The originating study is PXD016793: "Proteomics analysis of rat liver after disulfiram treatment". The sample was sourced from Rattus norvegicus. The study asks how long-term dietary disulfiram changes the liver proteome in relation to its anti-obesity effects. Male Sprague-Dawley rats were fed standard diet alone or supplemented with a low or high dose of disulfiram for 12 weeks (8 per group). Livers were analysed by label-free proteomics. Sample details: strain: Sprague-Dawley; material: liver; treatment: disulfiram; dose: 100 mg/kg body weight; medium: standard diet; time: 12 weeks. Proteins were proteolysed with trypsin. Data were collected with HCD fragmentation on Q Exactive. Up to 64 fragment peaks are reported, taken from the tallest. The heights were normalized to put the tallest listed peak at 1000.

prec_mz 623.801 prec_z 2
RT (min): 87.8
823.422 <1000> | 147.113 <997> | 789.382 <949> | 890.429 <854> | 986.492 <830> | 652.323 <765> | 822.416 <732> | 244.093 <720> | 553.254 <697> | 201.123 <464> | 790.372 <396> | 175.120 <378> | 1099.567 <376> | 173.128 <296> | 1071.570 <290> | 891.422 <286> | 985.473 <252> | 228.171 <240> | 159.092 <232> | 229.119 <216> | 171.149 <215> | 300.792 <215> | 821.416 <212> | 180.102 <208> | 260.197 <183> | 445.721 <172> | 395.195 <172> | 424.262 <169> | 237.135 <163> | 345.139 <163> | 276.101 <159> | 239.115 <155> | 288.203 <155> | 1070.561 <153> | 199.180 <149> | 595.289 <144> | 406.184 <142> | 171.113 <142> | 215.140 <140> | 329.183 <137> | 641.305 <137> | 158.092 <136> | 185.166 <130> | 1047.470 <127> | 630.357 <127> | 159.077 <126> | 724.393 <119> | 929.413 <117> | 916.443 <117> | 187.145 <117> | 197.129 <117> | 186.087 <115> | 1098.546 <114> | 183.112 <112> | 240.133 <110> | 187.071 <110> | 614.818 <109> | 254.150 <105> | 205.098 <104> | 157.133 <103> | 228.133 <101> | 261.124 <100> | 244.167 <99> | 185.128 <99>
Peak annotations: 175.120 = y1 | 406.184 = y3 | 553.254 = y4 | 652.323 = y5 | 789.382 = y6 | 395.195 = y6^2+ | 890.429 = y7 | 445.721 = y7^2+ | 244.093 = b3 | 595.289 = b6 | 158.092 = y1-NH3 | 986.492 = y8-NH3 | 159.077 = int. AD-CO | 187.071 = int. AD | 187.145 = int. LT-CO | 197.129 = int. LT-H2O | 201.123 = int. DL-CO | 215.140 = int. LT | 229.119 = int. DL | 237.135 = int. HV | 239.115 = int. TH
Top hit: GADLTHVFC(+57.02)AR (almost certain, 99%)
Modified residues: carbamidomethylation on C9; Molecular formula: C53H83N17O16S; Calculated mass: 1245.5924 Da; Explained intensity: 44%; Specificity: one end was not made by the enzyme